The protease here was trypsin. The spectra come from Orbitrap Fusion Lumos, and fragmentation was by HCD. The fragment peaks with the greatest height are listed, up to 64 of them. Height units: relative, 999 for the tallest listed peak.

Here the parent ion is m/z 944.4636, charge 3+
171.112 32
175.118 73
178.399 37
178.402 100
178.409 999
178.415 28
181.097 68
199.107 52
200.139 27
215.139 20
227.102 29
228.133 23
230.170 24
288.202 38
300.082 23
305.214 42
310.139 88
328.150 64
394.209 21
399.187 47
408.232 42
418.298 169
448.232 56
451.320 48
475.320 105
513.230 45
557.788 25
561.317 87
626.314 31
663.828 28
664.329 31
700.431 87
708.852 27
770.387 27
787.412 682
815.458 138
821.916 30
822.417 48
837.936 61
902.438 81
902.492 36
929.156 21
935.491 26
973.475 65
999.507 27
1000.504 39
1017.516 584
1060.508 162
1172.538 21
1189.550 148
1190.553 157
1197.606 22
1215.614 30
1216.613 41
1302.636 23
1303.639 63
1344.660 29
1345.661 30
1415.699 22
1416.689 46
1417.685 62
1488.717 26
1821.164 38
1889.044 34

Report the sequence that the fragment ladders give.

The 3+ precursor ion, m/z 944.4636, has neutral mass 2830.369 Da.

y series, read from the C-terminus, starting from water plus a proton (19.018):
y1 175.118: +156.100 = R
y2 288.202: +113.084 = L/I
y3 448.232: +160.030 = C(+57.02)
y4 561.317: +113.085 = L/I
y6 787.412: +226.095 = tentatively E + P, order unknown
y7 902.438: +115.026 = D
y8 973.475: +71.037 = A
y9 1060.508: +87.033 = S
y10 1189.550: +129.042 = E
y11 1302.636: +113.086 = L/I
y12 1416.689: +114.053 = N
Subtract the last y ion from the whole peptide (MH+): 1414.69 = an unresolved gap

b ladder, starting at 1.007 for a proton, read from the N-terminus:
b1 418.298: +417.291 = L/I with the terminal +304.21
b2 475.320: +57.022 = G
b4 700.431: +225.111 = tentatively P + Q, order unknown
b5 815.458: +115.027 = D
b6 902.492: +87.034 = S
b7 1017.516: +115.024 = D
b9 1215.614: +198.098 = tentatively P + T, order unknown
b10 1344.660: +129.046 = E
b11 1415.699: +71.039 = A

The steps fix [TMTpro]-LG[225.111]DSD[198.098]EANLESAD[226.095]LC[Carbamidomethyl]LR, where a mass stands for residues that they leave open. Read L as L or I.

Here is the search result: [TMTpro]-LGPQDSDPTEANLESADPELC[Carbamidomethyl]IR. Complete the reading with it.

PQ weighs 225.111, for the gap of 225.111.
PT weighs 198.100, for the gap of 198.098.
PE weighs 226.095, for the gap of 226.095.
Whole peptide: calculated 2830.362 Da, measured 2830.369.

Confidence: 99%
Identified fragments: internal-PT-CO = 171.112 | y_1 = 175.118 | internal-PT-H2O = 181.097 | internal-PT = 199.107 | internal-NL-CO = 200.139 | internal-PE = 227.102 | internal-NL = 228.133 | y_2 = 288.202 | cleaved tag = 305.214 | internal-PTE-H2O = 310.139 | internal-PTE = 328.150 | y_6²⁺ = 394.209 | internal-PTEA = 399.187 | b_1 = 418.298 | y_3 = 448.232 | b_2 = 475.320 | internal-PTEAN = 513.230 | y_4 = 561.317 | internal-PTEANL = 626.314 | b_4 = 700.431 | y_6-NH3 = 770.387 | y_6 = 787.412 | b_5 = 815.458 | y_7 = 902.438 | b_6 = 902.492 | y_8 = 973.475 | b_7-H2O = 999.507 | b_7 = 1017.516 | y_9 = 1060.508 | y_10 = 1189.550 | y_10 isotope = 1190.553 | b_9-H2O = 1197.606 | b_9 = 1215.614 | b_9 isotope = 1216.613 | y_11 = 1302.636 | b_10 = 1344.660 | b_10 isotope = 1345.661 | b_11 = 1415.699 | y_12 = 1416.689 | y_12 isotope = 1417.685